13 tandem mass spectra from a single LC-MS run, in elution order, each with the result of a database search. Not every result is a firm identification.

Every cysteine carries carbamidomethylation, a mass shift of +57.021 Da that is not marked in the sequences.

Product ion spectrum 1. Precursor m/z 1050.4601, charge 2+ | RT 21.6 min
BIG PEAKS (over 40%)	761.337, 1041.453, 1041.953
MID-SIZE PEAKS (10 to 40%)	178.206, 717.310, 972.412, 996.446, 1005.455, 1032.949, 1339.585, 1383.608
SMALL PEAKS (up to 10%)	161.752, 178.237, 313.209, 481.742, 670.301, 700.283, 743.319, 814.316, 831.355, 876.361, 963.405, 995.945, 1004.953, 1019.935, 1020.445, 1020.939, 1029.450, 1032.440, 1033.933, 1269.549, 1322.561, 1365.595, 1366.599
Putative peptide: RRECDNPAPQN(deam)GGASCPGR
Chance of being right: 90%
Calculated mass: 2098.9021 Da
Identified fragments:
* 761.337 = y8
* 876.361 = y9
* 1383.608 = y14
* 972.412 = y18++
* 313.209 = b2
* 717.310 = b5
* 831.355 = b6
* 1339.585 = b11
* 670.301 = b11++
* 963.405 = b18++
* 743.319 = y8-H2O
* 1365.595 = y14-H2O
* 700.283 = b5-NH3
* 1322.561 = b11-NH3
* 1041.453 = prec-H2O++
* 1041.953 = prec-NH3++
* 1366.599 = y14-H2O iso1

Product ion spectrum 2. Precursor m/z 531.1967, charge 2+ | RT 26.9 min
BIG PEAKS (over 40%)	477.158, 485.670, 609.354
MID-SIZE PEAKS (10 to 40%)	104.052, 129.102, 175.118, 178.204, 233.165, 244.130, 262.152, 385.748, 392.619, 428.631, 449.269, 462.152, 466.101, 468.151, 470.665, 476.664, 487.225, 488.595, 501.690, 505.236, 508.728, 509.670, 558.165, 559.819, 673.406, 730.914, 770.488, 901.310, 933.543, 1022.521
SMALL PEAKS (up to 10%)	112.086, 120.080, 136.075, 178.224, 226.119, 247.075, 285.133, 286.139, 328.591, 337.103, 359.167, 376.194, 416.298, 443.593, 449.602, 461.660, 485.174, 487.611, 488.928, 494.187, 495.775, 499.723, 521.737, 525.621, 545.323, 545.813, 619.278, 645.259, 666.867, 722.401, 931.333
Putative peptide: FLENENSR with an iron(III) ion in place of three protons (+52.911 Da); the site is not settled
Chance of being right: 40%
Other contenders: none of these, probability 60%
Identified fragments:
* 175.118 = y1
* 262.152 = y2
* 376.194 = y3
* 505.236 = y4
* 619.278 = y5
* 359.167 = y3-NH3
* 487.225 = y4-H2O
* 233.165 = a2
* 112.086 = imm R-NH3
* 120.080 = imm F

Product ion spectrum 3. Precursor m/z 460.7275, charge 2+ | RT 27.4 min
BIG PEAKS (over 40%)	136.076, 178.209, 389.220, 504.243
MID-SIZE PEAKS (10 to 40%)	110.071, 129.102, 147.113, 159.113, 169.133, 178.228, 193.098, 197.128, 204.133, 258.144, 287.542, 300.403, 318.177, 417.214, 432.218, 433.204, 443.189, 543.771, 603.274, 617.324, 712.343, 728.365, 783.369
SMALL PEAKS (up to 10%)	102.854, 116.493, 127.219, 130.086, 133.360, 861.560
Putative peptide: GYT(-h2o)LADNGK
Chance of being right: 85%
Other contenders: none of these, probability 15%
Calculated mass: 919.4399 Da
Identified fragments:
* 147.113 = y1
* 204.133 = y2
* 318.177 = y3
* 433.204 = y4
* 504.243 = y5
* 617.324 = y6
* 432.218 = y8++
* 417.214 = b4
* 603.274 = b6
* 129.102 = y1-H2O
* 130.086 = y1-NH3
* 193.098 = a2
* 389.220 = a4
* 169.133 = internal T(-h2o)L-CO
* 197.128 = internal T(-h2o)L
* 136.076 = imm Y

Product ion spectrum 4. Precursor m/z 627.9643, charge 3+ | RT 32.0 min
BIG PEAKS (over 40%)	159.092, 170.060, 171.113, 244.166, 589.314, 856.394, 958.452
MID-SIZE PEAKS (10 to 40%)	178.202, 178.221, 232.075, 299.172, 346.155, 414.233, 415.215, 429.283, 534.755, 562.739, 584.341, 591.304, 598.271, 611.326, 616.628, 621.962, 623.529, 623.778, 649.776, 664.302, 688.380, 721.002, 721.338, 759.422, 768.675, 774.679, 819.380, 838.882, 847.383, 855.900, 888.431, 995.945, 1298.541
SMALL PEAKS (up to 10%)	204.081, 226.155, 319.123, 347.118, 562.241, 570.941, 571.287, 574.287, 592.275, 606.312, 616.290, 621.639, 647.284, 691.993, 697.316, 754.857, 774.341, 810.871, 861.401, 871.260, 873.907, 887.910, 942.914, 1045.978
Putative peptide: AVGDKLPECEAVCGKPK, carrying an aluminium ion in place of three protons (+23.958 Da) at an undetermined site
Chance of being right: 40%
Other contenders: none of these, probability 60%
Identified fragments:
* 244.166 = y2
* 429.283 = y4
* 589.314 = y5
* 688.380 = y6
* 759.422 = y7
* 1298.541 = y11
* 649.776 = y11++
* 856.394 = y15++
* 171.113 = b2
* 584.341 = b6
* 562.241 = b10++
* 647.284 = b12++
* 226.155 = y2-H2O
* 697.316 = y12-H2O++
* 847.383 = y15-H2O++
* 810.871 = b15-H2O++
* 621.962 = prec-H2O+++
* 346.155 = internal CGK
* 414.233 = internal GDKL

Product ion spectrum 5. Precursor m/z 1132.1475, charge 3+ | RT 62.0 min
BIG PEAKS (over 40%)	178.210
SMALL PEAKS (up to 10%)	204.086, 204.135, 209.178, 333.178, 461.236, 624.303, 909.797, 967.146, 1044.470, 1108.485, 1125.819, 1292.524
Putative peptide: FSPENTRM(ox)EPFYKADGESCSASMMYQEGK picked at isotope +1
Chance of being right: 45%
Other contenders: none of these, probability 55%
Identified fragments:
* 204.135 = y2
* 333.178 = y3
* 461.236 = y4
* 624.303 = y5
* 1108.485 = b9
* 1125.819 = prec-H2O+++

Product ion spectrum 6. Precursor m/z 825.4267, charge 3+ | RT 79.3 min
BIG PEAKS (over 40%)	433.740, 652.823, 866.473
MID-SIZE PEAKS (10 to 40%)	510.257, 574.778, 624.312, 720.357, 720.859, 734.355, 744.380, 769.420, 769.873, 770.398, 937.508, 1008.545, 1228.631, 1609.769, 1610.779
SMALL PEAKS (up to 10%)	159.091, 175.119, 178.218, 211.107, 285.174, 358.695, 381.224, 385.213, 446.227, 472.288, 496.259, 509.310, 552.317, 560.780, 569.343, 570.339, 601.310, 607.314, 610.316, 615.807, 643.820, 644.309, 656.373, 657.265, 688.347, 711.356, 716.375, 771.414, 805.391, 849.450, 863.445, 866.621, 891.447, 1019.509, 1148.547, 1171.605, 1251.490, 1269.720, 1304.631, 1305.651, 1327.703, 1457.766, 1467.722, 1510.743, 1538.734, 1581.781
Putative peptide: unidentified

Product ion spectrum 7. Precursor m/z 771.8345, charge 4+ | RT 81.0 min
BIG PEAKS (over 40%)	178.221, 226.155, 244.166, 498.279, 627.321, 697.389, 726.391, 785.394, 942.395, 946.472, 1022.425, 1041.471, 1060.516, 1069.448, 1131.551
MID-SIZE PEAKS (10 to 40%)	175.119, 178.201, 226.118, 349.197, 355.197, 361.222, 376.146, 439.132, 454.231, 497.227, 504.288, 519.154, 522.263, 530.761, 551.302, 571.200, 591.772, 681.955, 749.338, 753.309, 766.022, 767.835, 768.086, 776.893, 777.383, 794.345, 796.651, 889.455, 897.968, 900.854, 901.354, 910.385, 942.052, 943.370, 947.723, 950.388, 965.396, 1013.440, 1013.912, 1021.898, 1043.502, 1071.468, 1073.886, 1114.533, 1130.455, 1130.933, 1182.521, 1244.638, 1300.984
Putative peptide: KLFDYCDVPQCAASSFDCGKPQVEPK, carrying a calcium ion in place of two protons (+37.947 Da) at an undetermined site
Chance of being right: 40%
Other contenders: none of these, probability 60%
Identified fragments:
* 244.166 = y2
* 697.389 = y6
* 349.197 = y6++
* 794.345 = y14++
* 1022.425 = y18++
* 681.955 = y18+++
* 753.309 = y20+++
* 504.288 = b4
* 942.395 = b7
* 1041.471 = b8
* 749.338 = b12++
* 1021.898 = b17++
* 796.651 = b20+++
* 947.723 = b24+++
* 226.155 = y2-H2O
* 355.197 = y3-H2O
* 900.854 = y16-H2O++
* 901.354 = y16-NH3++
* 965.396 = y17-NH3++
* 1013.440 = y18-H2O++
* 1013.912 = y18-NH3++
* 454.231 = internal PQVE

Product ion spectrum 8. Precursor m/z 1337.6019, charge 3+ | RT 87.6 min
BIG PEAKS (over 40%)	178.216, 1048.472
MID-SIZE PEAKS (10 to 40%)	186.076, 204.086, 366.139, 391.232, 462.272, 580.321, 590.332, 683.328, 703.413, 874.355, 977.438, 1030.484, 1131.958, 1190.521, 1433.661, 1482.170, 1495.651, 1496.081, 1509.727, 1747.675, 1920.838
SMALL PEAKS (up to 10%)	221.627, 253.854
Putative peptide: KCSGTEGSVAAPPPVAQLPDAETPSEEDCMFGN(deam)GKGYR
Chance of being right: 60%
Other contenders: none of these, probability 40%
Identified fragments:
* 580.321 = y5
* 1030.484 = y9
* 1190.521 = y10
* 1747.675 = y15
* 874.355 = y15++
* 1433.661 = y26++
* 1482.170 = y27++
* 977.438 = b10
* 1048.472 = b11
* 1509.727 = b16
* 391.232 = internal PPPV
* 462.272 = internal PPPVA
* 590.332 = internal PPPVAQ

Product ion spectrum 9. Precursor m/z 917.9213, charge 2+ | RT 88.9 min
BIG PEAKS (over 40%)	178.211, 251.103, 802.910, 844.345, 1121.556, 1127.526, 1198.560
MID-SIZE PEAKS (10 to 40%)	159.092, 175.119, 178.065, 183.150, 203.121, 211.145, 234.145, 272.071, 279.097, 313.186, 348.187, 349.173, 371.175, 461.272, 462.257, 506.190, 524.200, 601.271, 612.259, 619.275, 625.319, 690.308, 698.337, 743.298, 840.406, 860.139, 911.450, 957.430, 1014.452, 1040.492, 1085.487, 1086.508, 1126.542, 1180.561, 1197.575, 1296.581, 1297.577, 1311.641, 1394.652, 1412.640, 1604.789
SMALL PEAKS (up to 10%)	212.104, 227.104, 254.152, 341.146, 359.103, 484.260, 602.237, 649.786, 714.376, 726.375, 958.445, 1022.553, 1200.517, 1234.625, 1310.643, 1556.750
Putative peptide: DYSGTIASEANTYLN(deam)SK
Chance of being right: 98%
Calculated mass: 1833.8269 Da
Identified fragments:
* 234.145 = y2
* 349.173 = y3
* 462.257 = y4
* 625.319 = y5
* 726.375 = y6
* 840.406 = y7
* 911.450 = y8
* 1040.492 = y9
* 1127.526 = y10
* 1198.560 = y11
* 1311.641 = y12
* 1556.750 = y15
* 279.097 = b2
* 524.200 = b5
* 1180.561 = y11-H2O
* 698.337 = y13-NH3++
* 506.190 = b5-H2O
* 619.275 = b6-H2O
* 690.308 = b7-H2O
* 251.103 = a2

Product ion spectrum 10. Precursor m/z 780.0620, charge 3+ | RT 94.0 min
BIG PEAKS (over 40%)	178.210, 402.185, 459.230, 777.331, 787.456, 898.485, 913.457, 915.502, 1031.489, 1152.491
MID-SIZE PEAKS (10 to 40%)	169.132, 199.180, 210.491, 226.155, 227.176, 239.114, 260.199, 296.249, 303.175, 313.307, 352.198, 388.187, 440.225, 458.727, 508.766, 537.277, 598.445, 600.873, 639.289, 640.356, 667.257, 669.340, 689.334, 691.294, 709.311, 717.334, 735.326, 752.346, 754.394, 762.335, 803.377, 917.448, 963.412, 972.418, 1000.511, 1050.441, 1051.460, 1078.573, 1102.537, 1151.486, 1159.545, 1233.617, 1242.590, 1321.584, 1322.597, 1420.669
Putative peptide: IIFHENYNAGTYQN(deam)DIALIK
Chance of being right: 90%
Calculated mass: 2337.1641 Da
Identified fragments:
* 260.199 = y2
* 787.456 = y7
* 915.502 = y8
* 1078.573 = y9
* 227.176 = b2
* 640.356 = b5
* 754.394 = b6
* 917.448 = b7
* 459.230 = b7++
* 1031.489 = b8
* 1102.537 = b9
* 1159.545 = b10
* 898.485 = y8-NH3
* 1242.590 = b11-H2O
* 199.180 = a2

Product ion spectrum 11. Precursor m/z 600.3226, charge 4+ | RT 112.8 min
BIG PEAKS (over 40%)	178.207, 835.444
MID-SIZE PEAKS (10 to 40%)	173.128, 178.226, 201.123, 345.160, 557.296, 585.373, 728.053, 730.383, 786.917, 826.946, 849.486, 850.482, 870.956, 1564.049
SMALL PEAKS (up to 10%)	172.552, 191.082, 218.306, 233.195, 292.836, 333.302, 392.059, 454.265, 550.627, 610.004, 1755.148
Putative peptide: VTLACLAPLSGVHFQLW(ox)RGEK
Chance of being right: 35%
Other contenders: none of these, probability 65%
Identified fragments:
* 730.383 = y12++
* 786.917 = y13++
* 835.444 = y14++
* 557.296 = y14+++
* 870.956 = y15++
* 201.123 = b2
* 173.128 = a2
* 345.160 = internal LAC
* 454.265 = internal PLSGV

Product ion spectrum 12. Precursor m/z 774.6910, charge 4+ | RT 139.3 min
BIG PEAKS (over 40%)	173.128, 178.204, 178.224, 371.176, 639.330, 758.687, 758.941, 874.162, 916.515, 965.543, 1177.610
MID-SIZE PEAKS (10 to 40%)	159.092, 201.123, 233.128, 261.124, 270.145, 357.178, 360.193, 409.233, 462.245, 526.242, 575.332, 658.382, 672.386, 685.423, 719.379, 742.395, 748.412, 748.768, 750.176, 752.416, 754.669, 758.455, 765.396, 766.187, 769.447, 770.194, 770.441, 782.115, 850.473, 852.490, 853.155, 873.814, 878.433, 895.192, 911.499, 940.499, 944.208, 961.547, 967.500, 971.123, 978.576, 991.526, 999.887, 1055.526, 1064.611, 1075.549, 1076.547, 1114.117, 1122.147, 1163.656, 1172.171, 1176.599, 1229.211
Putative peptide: VTFKANRPFLVFIREVPLNTIIFM(ox)GR picked at isotope +1
Chance of being right: 90%
Calculated mass: 3093.7314 Da
Identified fragments:
* 526.242 = y4
* 639.330 = y5
* 752.416 = y6
* 967.500 = y8
* 911.499 = y15++
* 873.814 = y22+++
* 916.515 = y23+++
* 965.543 = y24+++
* 201.123 = b2
* 409.233 = b7++
* 672.386 = b17+++
* 1064.611 = b18++
* 1172.171 = b20++
* 462.245 = y4-CH4SO
* 575.332 = y5-CH4SO
* 758.455 = b13-H2O++
* 758.941 = b13-NH3++
* 1163.656 = b20-NH3++
* 173.128 = a2
* 770.194 = prec-NH3++++
* 770.441 = prec-NH3++++ iso1

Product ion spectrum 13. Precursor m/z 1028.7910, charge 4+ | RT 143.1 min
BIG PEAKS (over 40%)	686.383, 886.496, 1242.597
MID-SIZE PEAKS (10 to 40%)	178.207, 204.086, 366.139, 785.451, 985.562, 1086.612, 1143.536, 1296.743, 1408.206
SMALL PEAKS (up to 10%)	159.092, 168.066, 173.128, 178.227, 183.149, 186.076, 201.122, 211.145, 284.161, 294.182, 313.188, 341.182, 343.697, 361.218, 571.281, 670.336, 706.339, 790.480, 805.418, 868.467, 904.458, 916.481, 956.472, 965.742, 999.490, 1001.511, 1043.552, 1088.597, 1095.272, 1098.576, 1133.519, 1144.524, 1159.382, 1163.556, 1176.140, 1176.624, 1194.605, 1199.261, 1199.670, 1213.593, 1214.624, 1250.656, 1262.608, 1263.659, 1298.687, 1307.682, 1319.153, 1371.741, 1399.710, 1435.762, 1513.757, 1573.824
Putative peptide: VTTVASHTSDSGVPSGVTEVVVKLFDSDPITVTVPVEVSR picked at isotope +1
Chance of being right: 90%
Calculated mass: 4110.1372 Da | From protein: Clusterin (CLU, A0A5F7ZJ02)
Identified fragments:
* 361.218 = y3
* 686.383 = y6
* 343.697 = y6++
* 785.451 = y7
* 886.496 = y8
* 985.562 = y9
* 1086.612 = y10
* 1296.743 = y12
* 201.122 = b2
* 999.490 = b10
* 1143.536 = b12
* 1242.597 = b13
* 670.336 = b14++
* 956.472 = b20++
* 1176.140 = b24++
* 1408.206 = b28++
* 284.161 = b3-H2O
* 1399.710 = b28-NH3++
* 173.128 = a2
* 183.149 = internal PI-CO
* 211.145 = internal PI
* 341.182 = internal SGVP

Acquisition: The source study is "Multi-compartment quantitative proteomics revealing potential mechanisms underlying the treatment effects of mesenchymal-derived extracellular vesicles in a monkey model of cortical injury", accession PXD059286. Sample species: Macaca mulatta. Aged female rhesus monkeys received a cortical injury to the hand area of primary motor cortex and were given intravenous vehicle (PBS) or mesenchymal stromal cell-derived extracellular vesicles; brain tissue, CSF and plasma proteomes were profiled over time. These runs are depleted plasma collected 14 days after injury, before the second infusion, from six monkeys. Sample details: material: depleted plasma; health: cortical injury of primary motor cortex; time: 14 days after injury (before second infusion). Peptides were generated by digestion with trypsin. Instrument used: Orbitrap Fusion Lumos. Fragmentation used: HCD.